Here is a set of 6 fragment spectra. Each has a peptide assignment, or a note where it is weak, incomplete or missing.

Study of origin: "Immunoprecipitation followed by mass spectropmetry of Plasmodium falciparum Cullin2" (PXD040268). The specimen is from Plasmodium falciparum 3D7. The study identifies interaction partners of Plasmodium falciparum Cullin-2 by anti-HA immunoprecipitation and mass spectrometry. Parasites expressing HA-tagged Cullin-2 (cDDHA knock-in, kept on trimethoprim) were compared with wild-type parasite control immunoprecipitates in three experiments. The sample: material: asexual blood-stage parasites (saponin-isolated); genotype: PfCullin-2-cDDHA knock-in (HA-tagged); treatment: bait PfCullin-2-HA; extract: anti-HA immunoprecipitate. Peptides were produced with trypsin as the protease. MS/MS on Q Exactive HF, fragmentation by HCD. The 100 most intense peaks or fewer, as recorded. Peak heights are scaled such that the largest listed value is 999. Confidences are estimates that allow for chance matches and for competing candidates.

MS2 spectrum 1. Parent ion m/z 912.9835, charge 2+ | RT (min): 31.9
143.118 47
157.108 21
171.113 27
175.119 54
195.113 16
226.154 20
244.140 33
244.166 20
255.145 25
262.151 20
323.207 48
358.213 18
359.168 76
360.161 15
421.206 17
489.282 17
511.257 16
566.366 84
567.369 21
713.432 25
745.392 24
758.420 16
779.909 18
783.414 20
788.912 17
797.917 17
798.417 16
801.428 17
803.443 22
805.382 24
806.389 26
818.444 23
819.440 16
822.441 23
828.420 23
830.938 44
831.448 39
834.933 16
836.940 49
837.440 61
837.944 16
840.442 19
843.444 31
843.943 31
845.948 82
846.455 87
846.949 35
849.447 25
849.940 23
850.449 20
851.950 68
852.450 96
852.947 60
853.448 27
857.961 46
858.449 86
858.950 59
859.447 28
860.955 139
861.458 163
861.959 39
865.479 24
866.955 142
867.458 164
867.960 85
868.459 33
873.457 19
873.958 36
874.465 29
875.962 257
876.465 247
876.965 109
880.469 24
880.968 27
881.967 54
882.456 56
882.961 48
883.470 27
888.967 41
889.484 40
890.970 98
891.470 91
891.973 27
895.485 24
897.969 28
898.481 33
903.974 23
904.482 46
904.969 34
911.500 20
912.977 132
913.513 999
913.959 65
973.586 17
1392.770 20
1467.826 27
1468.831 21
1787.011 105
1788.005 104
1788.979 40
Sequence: unknown

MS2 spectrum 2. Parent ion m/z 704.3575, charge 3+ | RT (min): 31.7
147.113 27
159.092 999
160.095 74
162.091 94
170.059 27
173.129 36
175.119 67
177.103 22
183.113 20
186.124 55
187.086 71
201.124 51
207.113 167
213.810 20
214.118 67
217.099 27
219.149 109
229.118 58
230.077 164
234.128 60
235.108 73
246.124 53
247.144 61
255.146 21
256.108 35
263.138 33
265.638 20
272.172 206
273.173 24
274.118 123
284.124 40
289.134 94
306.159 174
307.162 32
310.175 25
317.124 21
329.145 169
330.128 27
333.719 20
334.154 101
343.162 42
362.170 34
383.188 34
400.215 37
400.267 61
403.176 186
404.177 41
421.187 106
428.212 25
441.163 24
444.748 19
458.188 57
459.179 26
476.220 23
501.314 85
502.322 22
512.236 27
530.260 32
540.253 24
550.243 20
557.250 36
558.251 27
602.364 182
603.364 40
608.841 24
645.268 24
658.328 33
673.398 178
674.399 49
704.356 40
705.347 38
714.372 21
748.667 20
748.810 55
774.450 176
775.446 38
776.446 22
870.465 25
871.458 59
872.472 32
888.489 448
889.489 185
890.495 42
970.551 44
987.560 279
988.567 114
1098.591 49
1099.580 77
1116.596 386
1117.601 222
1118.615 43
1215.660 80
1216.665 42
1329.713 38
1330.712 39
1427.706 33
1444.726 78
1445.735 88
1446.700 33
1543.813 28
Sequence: no reliable match

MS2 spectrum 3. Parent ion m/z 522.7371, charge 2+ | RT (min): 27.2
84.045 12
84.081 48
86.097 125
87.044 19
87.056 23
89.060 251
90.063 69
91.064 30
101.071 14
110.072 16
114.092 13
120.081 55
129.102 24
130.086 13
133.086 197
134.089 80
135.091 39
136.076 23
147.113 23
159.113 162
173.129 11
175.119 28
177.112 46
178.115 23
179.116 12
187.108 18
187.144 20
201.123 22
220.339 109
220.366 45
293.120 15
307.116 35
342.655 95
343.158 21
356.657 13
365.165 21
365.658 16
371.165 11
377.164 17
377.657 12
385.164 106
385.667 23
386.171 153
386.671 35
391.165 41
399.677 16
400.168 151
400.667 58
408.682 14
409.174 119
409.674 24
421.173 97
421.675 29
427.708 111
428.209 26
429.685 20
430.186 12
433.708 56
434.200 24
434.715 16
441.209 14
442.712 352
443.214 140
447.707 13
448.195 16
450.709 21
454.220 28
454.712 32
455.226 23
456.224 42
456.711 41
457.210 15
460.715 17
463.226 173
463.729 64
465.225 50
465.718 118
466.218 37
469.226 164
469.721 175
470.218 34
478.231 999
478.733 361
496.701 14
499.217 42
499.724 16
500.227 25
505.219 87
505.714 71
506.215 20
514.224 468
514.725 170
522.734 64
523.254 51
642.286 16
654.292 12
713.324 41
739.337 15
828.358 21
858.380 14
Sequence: unknown

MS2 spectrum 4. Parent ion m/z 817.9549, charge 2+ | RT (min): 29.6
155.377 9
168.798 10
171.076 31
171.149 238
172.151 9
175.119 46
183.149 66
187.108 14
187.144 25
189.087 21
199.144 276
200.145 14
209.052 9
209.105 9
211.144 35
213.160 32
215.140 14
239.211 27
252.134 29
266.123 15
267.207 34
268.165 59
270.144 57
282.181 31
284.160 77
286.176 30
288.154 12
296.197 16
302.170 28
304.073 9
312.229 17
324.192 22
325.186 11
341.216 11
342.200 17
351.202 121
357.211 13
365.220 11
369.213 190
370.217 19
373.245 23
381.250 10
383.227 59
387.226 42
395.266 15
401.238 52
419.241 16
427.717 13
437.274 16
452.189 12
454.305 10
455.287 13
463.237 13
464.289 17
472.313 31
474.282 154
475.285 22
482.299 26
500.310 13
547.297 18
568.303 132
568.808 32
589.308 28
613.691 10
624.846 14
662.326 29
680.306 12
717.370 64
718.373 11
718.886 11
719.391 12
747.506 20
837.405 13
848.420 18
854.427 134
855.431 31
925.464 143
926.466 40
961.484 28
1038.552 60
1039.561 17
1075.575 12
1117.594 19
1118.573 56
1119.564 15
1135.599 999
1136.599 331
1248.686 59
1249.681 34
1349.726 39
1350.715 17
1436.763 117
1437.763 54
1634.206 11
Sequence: no confident match

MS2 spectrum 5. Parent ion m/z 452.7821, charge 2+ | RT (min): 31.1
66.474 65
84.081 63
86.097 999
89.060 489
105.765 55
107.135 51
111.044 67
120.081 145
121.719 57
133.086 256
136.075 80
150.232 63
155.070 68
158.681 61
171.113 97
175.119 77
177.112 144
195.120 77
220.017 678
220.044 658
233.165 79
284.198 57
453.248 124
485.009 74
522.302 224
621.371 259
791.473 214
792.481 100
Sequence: IGIVFLSR
Confidence: 0.85
Alternative assignments: anything else [0.15]
Ions assigned: Imm-L/I 86.097, Imm-F 120.081, b2 171.113, y1 175.119, b3 284.198, y4 522.302, y5 621.371, y7 791.473, y7+i 792.481

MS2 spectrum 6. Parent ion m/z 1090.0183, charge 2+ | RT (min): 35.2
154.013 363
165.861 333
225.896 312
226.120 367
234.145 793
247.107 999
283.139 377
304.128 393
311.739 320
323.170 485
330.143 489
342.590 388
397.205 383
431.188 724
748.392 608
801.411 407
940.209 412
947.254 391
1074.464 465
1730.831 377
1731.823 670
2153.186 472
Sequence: no peptide assigned